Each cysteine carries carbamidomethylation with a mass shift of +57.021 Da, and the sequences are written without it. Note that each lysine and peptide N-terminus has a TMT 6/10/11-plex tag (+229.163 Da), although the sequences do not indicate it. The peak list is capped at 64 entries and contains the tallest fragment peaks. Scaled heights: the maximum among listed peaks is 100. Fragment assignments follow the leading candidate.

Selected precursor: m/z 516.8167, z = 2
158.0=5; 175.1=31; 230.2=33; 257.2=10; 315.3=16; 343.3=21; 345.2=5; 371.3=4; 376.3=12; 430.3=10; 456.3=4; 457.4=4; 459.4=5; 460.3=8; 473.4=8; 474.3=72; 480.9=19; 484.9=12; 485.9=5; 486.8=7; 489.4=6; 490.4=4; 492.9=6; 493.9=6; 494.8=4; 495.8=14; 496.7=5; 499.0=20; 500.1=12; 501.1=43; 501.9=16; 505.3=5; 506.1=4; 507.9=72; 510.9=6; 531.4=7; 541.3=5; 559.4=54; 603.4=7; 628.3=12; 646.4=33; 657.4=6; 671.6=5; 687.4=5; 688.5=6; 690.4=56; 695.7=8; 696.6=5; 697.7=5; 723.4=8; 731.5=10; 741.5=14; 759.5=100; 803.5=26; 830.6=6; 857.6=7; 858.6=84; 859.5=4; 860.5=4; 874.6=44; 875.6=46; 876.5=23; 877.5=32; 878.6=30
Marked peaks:
m/z 175.1: y1 +R
m/z 474.3: y4 +SLV
m/z 603.4: y5 +E
m/z 690.4: y6 +S
m/z 343.3: b1 +I
m/z 430.3: b2 +S
m/z 559.4: b3 +E
m/z 646.4: b4 +S
m/z 759.5: b5 +L
m/z 858.6: b6 +V
m/z 158.0: y1-NH3
m/z 257.2: y2-NH3
m/z 456.3: y4-H2O
m/z 541.3: b3-H2O
m/z 628.3: b4-H2O
m/z 741.5: b5-H2O
m/z 315.3: a1
m/z 531.4: a3
m/z 830.6: a6
m/z 507.9: precursor-H2O(2+)
m/z 859.5: b6+i
Proposed sequence: ISESLVR
Confidence: firm
Elemental formula: C42[13C]4H82N11[15N]O14; Calculated monoisotopic mass: 1031.6178 Da; Matched intensity: 53%; Bond coverage: 6 of 6; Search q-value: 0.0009

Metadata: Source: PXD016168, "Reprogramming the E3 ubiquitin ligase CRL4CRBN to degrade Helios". Sample organism: Homo sapiens. Recorded for this sample: run type: fraction series; strain: Jurkat; material: cells; health: T-cell acute lymphoblastic leukemia cell line; time: 4 hours; tmt channels: vehicle (DMSO) x3, ALV1 1 µM, ALV2 1 µM; fraction: 22. Enzyme: trypsin. Instrument and fragmentation method: Orbitrap Fusion Lumos, CID. Expect fragment mass errors of up to 0.5 m/z.